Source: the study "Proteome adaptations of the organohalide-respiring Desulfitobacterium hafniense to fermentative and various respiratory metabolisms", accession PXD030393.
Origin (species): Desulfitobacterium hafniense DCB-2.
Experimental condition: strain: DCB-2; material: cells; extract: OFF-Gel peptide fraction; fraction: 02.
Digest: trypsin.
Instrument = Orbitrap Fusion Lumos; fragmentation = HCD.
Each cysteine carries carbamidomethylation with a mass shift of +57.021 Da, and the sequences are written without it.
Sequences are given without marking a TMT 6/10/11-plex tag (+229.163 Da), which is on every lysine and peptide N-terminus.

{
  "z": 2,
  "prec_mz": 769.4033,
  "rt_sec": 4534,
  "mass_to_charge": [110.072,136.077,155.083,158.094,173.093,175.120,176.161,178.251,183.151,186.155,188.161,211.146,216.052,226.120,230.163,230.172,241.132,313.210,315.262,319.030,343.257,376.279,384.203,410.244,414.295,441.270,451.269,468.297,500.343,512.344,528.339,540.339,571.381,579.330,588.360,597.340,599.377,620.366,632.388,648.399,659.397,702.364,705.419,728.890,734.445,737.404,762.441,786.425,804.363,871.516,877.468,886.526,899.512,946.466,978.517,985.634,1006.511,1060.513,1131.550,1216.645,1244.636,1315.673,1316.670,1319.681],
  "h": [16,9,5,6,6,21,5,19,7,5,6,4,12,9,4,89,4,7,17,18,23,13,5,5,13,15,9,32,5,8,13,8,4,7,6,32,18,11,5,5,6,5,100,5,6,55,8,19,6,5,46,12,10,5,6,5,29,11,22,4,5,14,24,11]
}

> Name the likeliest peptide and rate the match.
IANAYDEPLM[+15.9949]R, 95%

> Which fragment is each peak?
175.120 -> y1 | 343.257 -> b1 | 414.295 -> b2 | 528.339 -> b3 | 599.377 -> b4 | 762.441 -> b5 | 877.468 -> b6 | 1006.511 -> b7 | 1216.645 -> b9 | 158.094 -> y1-17 | 468.297 -> y4-64 | 597.340 -> y5-64 | 946.466 -> y8-64 | 1060.513 -> y9-64 | 1131.550 -> y10-64 | 315.262 -> a1 | 500.343 -> a3 | 571.381 -> a4 | 734.445 -> a5 | 978.517 -> a7 | 737.404 -> p-64^2 | 136.077 -> Y immonium | 230.172 -> tag ion

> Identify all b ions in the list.
b1, b2, b3, b4, b5, b6, b7 and b9.

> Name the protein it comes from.
Chaperone protein HtpG (htpG, Q24VT7), residues 241 to 251.

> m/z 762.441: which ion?
The peak at m/z 762.441 is b5: the first 5 residues (IANAY), charge 1+.

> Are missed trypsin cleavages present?
Missed cleavages: none.